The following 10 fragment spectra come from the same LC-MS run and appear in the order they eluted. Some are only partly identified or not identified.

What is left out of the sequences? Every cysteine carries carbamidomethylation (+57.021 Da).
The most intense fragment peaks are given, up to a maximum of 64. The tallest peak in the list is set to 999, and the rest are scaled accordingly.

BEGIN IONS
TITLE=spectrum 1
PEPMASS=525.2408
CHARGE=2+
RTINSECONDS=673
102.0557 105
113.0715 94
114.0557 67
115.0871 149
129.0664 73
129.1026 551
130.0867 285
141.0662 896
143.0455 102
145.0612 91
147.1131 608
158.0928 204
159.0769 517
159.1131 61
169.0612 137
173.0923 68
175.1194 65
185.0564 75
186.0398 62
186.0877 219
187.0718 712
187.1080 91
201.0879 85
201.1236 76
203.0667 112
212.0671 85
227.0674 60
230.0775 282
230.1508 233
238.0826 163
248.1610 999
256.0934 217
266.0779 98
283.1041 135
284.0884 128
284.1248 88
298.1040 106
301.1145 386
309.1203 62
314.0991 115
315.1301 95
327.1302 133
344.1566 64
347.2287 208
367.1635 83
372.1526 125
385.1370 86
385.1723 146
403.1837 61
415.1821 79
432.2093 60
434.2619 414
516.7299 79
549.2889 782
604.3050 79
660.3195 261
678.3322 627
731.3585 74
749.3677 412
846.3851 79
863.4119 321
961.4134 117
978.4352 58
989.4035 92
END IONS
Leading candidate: ADNAEN(deam)SVTK (confident)
Precursor error: -0.2 ppm | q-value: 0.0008 | Precursor neutral mass: 1048.467 Da
What each peak is: 102.0557: immonium E; 129.1026: y1-18; 130.0867: y1-17; 147.1131: y1; 158.0928: int. NA-28; 159.0769: a2; 159.1131: int. SV-28; 169.0612: b2-18; 173.0923: int. AE-28; 185.0564: int. N(deam)S-18; 186.0877: int. NA; 187.0718: b2; 187.1080: int. SV; 201.0879: int. AE; 201.1236: int. VT; 203.0667: int. N(deam)S; 230.0775: int. DN; 230.1508: y2-18; 248.1610: y2; 283.1041: b3-18; 284.0884: b3-17; 301.1145: b3; 315.1301: int. NAE; 344.1566: a4; 347.2287: y3; 372.1526: b4; 403.1837: int. N(deam)SVT; 432.2093: y8(2+); 434.2619: y4; 516.7299: prec-17(2+); 549.2889: y5; 660.3195: y6-18; 678.3322: y6; 731.3585: y7-18; 749.3677: y7; 846.3851: y8-17; 863.4119: y8; 961.4134: y9-17; 978.4352: y9

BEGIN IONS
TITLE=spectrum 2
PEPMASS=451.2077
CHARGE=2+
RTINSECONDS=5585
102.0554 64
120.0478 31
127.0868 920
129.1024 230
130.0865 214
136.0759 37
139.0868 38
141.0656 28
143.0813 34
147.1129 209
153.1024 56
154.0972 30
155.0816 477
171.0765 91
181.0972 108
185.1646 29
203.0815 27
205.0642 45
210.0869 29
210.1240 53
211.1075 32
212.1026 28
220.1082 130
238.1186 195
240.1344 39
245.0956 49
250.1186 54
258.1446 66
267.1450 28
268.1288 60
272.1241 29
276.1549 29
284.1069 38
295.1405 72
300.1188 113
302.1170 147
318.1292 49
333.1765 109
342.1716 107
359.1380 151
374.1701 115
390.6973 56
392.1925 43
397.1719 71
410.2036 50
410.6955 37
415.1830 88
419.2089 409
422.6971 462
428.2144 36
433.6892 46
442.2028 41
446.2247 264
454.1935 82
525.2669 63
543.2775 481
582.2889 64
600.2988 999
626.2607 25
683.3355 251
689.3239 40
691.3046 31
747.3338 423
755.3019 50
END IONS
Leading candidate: GPM(ox)GPP(ox)GEK (probable)
Precursor error: -0.3 ppm | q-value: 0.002 | From protein: Bm9941 (Bm9941, A0A1I9G2C4) | Precursor neutral mass: 900.401 Da
What each peak is: 102.0554: immonium E; 127.0868: a2; 129.1024: y1-18; 130.0865: y1-17; 143.0813: int. P(ox)G-28; 147.1129: y1; 155.0816: b2; 171.0765: int. P(ox)G; 205.0642: int. M(ox)G; 211.1075: int. PP(ox); 238.1186: b3-64; 245.0956: int. PM(ox); 258.1446: y2-18; 268.1288: int. GPP(ox); 276.1549: y2; 284.1069: b3-18; 295.1405: b4-64; 300.1188: int. P(ox)GE; 302.1170: b3; 333.1765: y3; 342.1716: y7-64(2+); 359.1380: b4; 374.1701: y7(2+); 390.6973: y8-64(2+); 392.1925: b5-64; 397.1719: int. PP(ox)GE; 419.2089: prec-64(2+); 422.6971: y8(2+); 428.2144: y4-18; 442.2028: prec-18(2+); 446.2247: y4; 525.2669: y5-18; 543.2775: y5; 582.2889: y6-18; 600.2988: y6; 626.2607: b7; 683.3355: y7-64; 691.3046: b8-64; 747.3338: y7; 755.3019: b8

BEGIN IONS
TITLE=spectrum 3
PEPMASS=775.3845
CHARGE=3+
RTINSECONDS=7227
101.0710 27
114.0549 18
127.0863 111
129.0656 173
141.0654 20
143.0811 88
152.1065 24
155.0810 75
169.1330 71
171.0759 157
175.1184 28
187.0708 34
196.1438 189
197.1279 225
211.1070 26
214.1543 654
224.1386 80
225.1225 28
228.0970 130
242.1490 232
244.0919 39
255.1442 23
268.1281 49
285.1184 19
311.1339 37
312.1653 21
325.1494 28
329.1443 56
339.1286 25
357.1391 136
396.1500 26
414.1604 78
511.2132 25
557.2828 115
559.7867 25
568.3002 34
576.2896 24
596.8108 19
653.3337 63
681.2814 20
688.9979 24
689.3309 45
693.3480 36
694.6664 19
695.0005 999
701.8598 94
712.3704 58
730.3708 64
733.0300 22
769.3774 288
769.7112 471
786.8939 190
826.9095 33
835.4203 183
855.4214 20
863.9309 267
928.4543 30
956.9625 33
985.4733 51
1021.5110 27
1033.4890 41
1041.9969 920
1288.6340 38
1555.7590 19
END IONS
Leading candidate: QIP(ox)GGEGPP(ox)GPP(ox)GPP(ox)GRP(ox)GNVGPR (likely)
Precursor neutral mass: 2323.132 Da
What each peak is: 101.0710: a1; 127.0863: int. GP-28; 143.0811: int. P(ox)G-28; 155.0810: int. GP; 171.0759: int. P(ox)G; 175.1184: y1; 187.0708: int. GE; 211.1070: int. PP(ox); 214.1543: a2; 224.1386: b2-18; 225.1225: b2-17; 228.0970: int. P(ox)GG; 242.1490: b2; 244.0919: int. GGE; 255.1442: y2-17; 268.1281: int. GPP(ox); 285.1184: int. P(ox)GN; 312.1653: y3-17; 325.1494: int. GPP(ox)G; 357.1391: int. P(ox)GGE; 414.1604: int. P(ox)GGEG; 511.2132: int. P(ox)GGEGP; 559.7867: y11-17(2+); 568.3002: y11(2+); 596.8108: y12(2+); 653.3337: y13(2+); 693.3480: y14-17(2+); 695.0005: y22(3+); 701.8598: y14(2+); 712.3704: y7; 730.3708: y15(2+); 769.3774: prec-18(3+); 769.7112: prec-17(3+); 786.8939: y16(2+); 826.9095: y17-17(2+); 835.4203: y17(2+); 855.4214: y18-17(2+); 863.9309: y18(2+); 928.4543: y19(2+); 956.9625: y20(2+); 985.4733: y21(2+); 1021.5110: y10-17; 1033.4890: y22-17(2+); 1041.9969: y22(2+); 1288.6340: y13-17; 1555.7590: y16-17

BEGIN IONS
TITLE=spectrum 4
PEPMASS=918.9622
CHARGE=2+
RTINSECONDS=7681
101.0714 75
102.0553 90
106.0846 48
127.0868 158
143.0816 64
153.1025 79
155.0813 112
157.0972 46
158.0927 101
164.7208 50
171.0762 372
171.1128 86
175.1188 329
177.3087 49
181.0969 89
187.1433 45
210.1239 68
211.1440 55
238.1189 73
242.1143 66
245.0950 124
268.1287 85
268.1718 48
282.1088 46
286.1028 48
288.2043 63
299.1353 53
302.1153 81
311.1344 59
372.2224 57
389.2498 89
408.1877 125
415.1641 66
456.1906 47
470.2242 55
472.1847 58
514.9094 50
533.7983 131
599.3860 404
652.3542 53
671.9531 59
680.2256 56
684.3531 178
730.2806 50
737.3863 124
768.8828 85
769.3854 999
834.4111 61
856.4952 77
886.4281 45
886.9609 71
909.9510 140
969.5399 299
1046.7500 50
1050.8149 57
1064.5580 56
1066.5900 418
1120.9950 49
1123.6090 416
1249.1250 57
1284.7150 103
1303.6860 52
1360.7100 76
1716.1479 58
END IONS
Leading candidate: IGEP(ox)GPM(ox)GPP(ox)GAEPLTLR (possible) / IGEP(ox)GP(ox)MGPP(ox)GAEPLTLR (unlikely)
These differ only in where the modification sits.
Precursor neutral mass: 1835.910 Da
What each peak is for the leading candidate: 102.0553: immonium E; 127.0868: int. GP-28; 143.0816: int. P(ox)G-28; 153.1025: b2-18; 155.0813: int. GP; 158.0927: y1-17; 171.0762: int. P(ox)G; 171.1128: b2; 175.1188: y1; 211.1440: int. PL; 242.1143: int. P(ox)GA; 245.0950: int. PM(ox); 268.1287: int. P(ox)GP; 288.2043: y2; 302.1153: int. GPM(ox); 372.2224: y3-17; 389.2498: y3; 415.1641: int. P(ox)GPM(ox); 470.2242: b5; 472.1847: int. P(ox)GPM(ox)G; 533.7983: y10(2+); 599.3860: y5; 652.3542: y13-64(2+); 684.3531: y13(2+); 737.3863: y15-64(2+); 769.3854: y15(2+); 856.4952: y8; 886.9609: prec-64(2+); 909.9510: prec-18(2+); 969.5399: y9; 1066.5900: y10; 1123.6090: y11

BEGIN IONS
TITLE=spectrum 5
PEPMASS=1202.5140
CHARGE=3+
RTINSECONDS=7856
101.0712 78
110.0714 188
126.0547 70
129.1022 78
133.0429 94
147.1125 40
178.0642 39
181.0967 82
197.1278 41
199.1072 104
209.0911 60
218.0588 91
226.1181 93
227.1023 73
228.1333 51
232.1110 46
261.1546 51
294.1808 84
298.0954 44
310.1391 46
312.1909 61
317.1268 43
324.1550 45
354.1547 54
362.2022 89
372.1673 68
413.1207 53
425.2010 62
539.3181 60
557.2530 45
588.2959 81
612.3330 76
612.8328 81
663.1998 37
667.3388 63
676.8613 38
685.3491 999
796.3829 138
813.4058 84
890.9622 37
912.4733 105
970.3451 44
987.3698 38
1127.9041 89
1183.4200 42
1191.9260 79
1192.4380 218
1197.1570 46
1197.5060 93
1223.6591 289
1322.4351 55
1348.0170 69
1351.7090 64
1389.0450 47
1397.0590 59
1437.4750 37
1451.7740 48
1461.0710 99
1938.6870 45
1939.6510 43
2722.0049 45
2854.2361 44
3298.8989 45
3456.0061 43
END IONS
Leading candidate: SFHCDGTNDCQDGSDEIGCVQPTIVQPPETNK (probable)
Precursor error: +1.7 ppm | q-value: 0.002 | Precursor neutral mass: 3604.520 Da
What each peak is: 101.0712: immonium Q; 110.0714: immonium H; 129.1022: y1-18; 133.0429: immonium C(cam); 147.1125: y1; 181.0967: int. PT-18; 199.1072: int. PT; 209.0911: int. PE-18; 218.0588: int. GC; 226.1181: int. QP; 227.1023: int. PE; 228.1333: int. VQ; 261.1546: y2; 294.1808: int. PTI-18; 298.0954: int. HC; 312.1909: int. PTI; 317.1268: int. GCV; 324.1550: int. PPE; 354.1547: b3-18; 362.2022: y3; 372.1673: b3; 413.1207: int. HCD; 425.2010: int. PPET; 539.3181: int. PTIVQ; 588.2959: y5; 612.3330: y11(2+); 612.8328: y11(2+) M+1; 667.3388: y6-18; 685.3491: y6; 796.3829: y7-17; 813.4058: y7; 890.9622: y16(2+); 912.4733: y8; 1127.9041: b20(2+); 1183.4200: b21-17(2+); 1191.9260: b21(2+); 1192.4380: b21(2+) M+1; 1223.6591: y11; 1322.4351: b11; 1351.7090: y12; 1397.0590: b25(2+); 1437.4750: b12; 1938.6870: b17

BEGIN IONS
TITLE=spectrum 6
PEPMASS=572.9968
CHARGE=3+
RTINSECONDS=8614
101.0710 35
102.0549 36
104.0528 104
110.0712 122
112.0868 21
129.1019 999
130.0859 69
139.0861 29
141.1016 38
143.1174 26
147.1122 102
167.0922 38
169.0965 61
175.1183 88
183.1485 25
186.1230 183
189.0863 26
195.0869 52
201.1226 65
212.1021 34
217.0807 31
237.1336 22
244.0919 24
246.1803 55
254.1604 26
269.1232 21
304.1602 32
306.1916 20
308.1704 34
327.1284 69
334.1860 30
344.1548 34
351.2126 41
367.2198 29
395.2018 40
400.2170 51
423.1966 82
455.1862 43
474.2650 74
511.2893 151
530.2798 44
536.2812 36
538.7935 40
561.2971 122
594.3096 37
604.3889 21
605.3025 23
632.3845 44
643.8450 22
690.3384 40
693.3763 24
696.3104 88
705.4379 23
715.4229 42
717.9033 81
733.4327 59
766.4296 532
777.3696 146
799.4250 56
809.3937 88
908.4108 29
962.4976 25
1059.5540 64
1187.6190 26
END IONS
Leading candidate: GKPPRPIATPNDQVVK (probable)
Precursor error: +0.2 ppm | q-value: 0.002 | Precursor neutral mass: 1715.969 Da
What each peak is: 101.0710: immonium Q; 112.0868: immonium R-17; 129.1019: y1-18; 130.0859: y1-17; 147.1122: y1; 169.0965: b2-17; 186.1230: b2; 246.1803: y2; 327.1284: int. PND; 351.2126: int. PPR; 400.2170: y7(2+); 455.1862: int. PNDQ; 511.2893: y14(3+); 632.3845: int. PPRPIA; 717.9033: y13(2+); 766.4296: y14(2+); 799.4250: y7

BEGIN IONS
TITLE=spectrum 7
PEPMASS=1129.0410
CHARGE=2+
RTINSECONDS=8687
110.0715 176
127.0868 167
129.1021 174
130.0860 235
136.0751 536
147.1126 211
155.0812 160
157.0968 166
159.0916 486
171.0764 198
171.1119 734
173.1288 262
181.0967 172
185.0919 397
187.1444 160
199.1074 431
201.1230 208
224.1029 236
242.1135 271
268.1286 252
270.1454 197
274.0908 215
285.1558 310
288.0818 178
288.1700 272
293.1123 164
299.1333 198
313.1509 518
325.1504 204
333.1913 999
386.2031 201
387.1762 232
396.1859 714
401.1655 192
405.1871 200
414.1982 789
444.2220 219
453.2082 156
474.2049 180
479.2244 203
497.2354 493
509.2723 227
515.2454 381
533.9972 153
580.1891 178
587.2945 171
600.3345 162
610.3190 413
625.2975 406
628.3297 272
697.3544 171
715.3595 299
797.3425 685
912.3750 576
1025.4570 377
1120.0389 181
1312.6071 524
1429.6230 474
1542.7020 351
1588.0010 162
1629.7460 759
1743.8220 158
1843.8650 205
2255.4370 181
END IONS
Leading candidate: TPSGATISIN(deam)SSIIDGDYEWK isolated at M+2 (probable)
Precursor neutral mass: 2256.067 Da (M+2 peak)
What each peak is: 129.1021: y1-18; 130.0860: y1-17; 136.0751: immonium Y; 147.1126: y1; 157.0968: int. PS-28; 159.0916: immonium W; 171.1119: a2; 173.1288: int. IS-28; 181.0967: b2-18; 185.0919: int. PS; 199.1074: b2; 201.1230: int. IS; 224.1029: int. PSG-18; 242.1135: int. PSG; 268.1286: b3-18; 288.0818: int. DGD; 293.1123: int. YE; 313.1509: int. PSGA; 325.1504: b4-18; 333.1913: y2; 386.2031: a5; 396.1859: b5-18; 401.1655: int. IDGD; 414.1982: b5; 444.2220: y3-18; 497.2354: b6-18; 515.2454: b6; 600.3345: a7; 610.3190: b7-18; 625.2975: y4; 628.3297: b7; 697.3544: b8-18; 715.3595: b8; 797.3425: y6; 912.3750: y7; 1025.4570: y8; 1312.6071: y11

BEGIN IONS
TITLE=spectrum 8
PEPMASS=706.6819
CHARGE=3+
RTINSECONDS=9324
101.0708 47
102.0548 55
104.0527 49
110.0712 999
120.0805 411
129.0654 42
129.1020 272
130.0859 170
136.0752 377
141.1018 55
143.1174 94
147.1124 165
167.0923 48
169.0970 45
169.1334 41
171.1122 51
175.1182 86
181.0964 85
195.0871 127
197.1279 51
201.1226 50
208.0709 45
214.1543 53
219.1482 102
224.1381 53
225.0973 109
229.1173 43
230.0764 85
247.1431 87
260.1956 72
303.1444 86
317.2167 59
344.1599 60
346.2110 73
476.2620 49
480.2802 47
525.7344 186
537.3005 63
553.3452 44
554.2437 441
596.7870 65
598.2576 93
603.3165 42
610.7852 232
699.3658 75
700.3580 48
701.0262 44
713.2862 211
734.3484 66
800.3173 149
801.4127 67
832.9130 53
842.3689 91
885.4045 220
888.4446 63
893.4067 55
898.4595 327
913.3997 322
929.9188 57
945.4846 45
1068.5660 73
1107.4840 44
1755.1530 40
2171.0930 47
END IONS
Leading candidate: YRYDDSIHGIPTYGYGIK (confident)
Precursor error: +1.0 ppm | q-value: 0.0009 | From protein: Bm9837, isoform b (Bm9837, A0A4E9FLR2) | Precursor neutral mass: 2117.024 Da
What each peak is: 110.0712: immonium H; 129.1020: y1-18; 130.0859: y1-17; 136.0752: immonium Y; 143.1174: int. GI-28; 147.1124: y1; 167.0923: int. HG-28; 171.1122: int. GI; 195.0871: int. HG; 201.1226: int. SI; 260.1956: y2; 303.1444: b2-17; 317.2167: y3; 480.2802: y4; 525.7344: b8(2+); 537.3005: y5; 554.2437: b9(2+); 598.2576: b4; 603.3165: y11(2+); 610.7852: b10(2+); 700.3580: y6; 713.2862: b5; 800.3173: b6; 801.4127: y7; 885.4045: a7; 898.4595: y8; 913.3997: b7; 929.9188: b16(2+); 1068.5660: y10; 1107.4840: b9

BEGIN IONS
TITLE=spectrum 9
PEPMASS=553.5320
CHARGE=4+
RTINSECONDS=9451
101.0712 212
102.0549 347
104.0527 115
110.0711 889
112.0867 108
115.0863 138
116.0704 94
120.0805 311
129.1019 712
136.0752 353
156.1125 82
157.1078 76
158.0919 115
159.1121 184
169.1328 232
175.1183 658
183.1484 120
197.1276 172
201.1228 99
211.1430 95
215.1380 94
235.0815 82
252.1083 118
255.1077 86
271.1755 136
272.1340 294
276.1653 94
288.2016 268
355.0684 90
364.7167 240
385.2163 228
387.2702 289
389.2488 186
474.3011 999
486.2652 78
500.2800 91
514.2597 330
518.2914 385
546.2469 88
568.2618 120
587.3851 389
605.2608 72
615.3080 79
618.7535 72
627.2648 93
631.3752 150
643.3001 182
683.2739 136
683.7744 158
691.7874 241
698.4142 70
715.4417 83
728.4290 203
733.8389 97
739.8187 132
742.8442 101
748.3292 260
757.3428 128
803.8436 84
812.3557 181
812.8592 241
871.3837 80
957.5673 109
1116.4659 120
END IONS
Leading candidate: RDLEENNMNHELQISVLR isolated at M+1 (confident)
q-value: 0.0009 | From protein: BMA-MYO-3 (Bma-myo-3, A0A1P6BIP7) | Precursor neutral mass: 2210.099 Da (M+1 peak)
What each peak is: 101.0712: immonium Q; 102.0549: immonium E; 104.0527: immonium M; 110.0711: immonium H; 112.0867: immonium R-17; 157.1078: y1-18; 158.0919: y1-17; 175.1183: y1; 201.1228: int. IS; 252.1083: int. NH; 255.1077: b2-17; 271.1755: y2-17; 272.1340: b2; 288.2016: y2; 385.2163: b3; 387.2702: y3; 474.3011: y4; 486.2652: a4; 514.2597: b4; 587.3851: y5; 615.3080: a5; 618.7535: b10-17(2+); 627.2648: b10(2+); 643.3001: b5; 683.2739: b11-17(2+); 683.7744: b11-17(2+) M+1; 691.7874: b11(2+); 698.4142: y6-17; 715.4417: y6; 739.8187: b12-17(2+); 748.3292: b12(2+); 757.3428: b6; 803.8436: b13-17(2+); 812.3557: b13(2+); 812.8592: b13(2+) M+1; 871.3837: b7; 957.5673: y8; 1116.4659: b9

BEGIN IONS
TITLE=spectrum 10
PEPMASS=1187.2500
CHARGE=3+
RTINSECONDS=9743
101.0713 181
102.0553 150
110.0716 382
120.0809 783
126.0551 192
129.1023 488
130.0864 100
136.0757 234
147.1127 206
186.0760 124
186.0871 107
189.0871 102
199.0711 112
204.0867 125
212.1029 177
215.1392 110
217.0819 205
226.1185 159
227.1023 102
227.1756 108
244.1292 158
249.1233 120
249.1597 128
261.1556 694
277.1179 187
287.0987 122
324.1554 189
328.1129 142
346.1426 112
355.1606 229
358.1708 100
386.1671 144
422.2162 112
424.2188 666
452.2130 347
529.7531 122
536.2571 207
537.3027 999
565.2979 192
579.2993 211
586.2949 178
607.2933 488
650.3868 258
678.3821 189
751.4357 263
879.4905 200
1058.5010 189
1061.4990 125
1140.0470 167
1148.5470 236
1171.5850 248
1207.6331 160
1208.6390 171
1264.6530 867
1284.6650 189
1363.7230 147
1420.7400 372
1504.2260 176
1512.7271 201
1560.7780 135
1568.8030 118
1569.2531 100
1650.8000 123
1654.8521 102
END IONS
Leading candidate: GQGGVHAPPEQLIFESEESFGVGN(deam)NVQTILYNK (possible) / GQGGVHAPPEQLIFESEESFGVGNN(deam)VQTILYNK (possible)
These differ only in where the modification sits.
From protein: Bm3908 (Bm3908, A0A0H5SA23) | Precursor neutral mass: 3558.728 Da
What each peak is for the leading candidate: 101.0713: immonium Q; 102.0553: immonium E; 110.0716: immonium H; 120.0809: immonium F; 129.1023: y1-18; 130.0864: y1-17; 136.0757: immonium Y; 147.1127: y1; 186.0871: b2; 189.0871: int. ES-28; 199.0711: int. ES-18; 215.1392: int. TI; 217.0819: int. ES; 227.1023: int. PE; 227.1756: int. LI; 244.1292: y2-17; 249.1233: int. FE-28; 261.1556: y2; 277.1179: int. FE; 287.0987: int. GN(deam)N; 324.1554: int. PPE; 355.1606: int. PEQ; 386.1671: int. VGN(deam)N; 424.2188: y3; 452.2130: int. PPEQ; 529.7531: b11(2+); 536.2571: b6; 537.3027: y4; 565.2979: int. PPEQL; 579.2993: a7; 586.2949: b12(2+); 607.2933: b7; 650.3868: y5; 678.3821: int. PPEQLI; 751.4357: y6; 879.4905: y7; 1058.5010: b11; 1061.4990: b20-18(2+); 1148.5470: b22(2+); 1171.5850: b12; 1207.6331: y10; 1208.6390: y10 M+1; 1264.6530: y11; 1284.6650: b13; 1363.7230: y12; 1420.7400: y13; 1504.2260: y27-17(2+); 1560.7780: b15; 1650.8000: y30-17(2+); 1654.8521: y15

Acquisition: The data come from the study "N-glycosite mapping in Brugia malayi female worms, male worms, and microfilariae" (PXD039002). The sample was obtained from Brugia malayi. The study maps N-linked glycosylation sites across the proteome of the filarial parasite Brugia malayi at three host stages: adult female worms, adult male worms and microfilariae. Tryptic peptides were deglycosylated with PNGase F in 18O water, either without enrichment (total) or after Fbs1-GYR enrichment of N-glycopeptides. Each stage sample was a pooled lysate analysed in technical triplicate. Worm lysis in SDS/DTT, FASP trypsin digestion, optional Fbs1-GYR N-glycopeptide enrichment, PNGase F deglycosylation in 18O water; nanoLC C18 (Aurora 25 cm) 180 min gradient, Q Exactive, top-10 stepped-energy HCD, technical triplicates. Sample details: material: whole worms; time: adult male; treatment: PNGase F deglycosylation in 18O water; extract: total tryptic peptides (no enrichment). The protein sample was treated with trypsin for digestion. The instrument in this experiment was Q Exactive.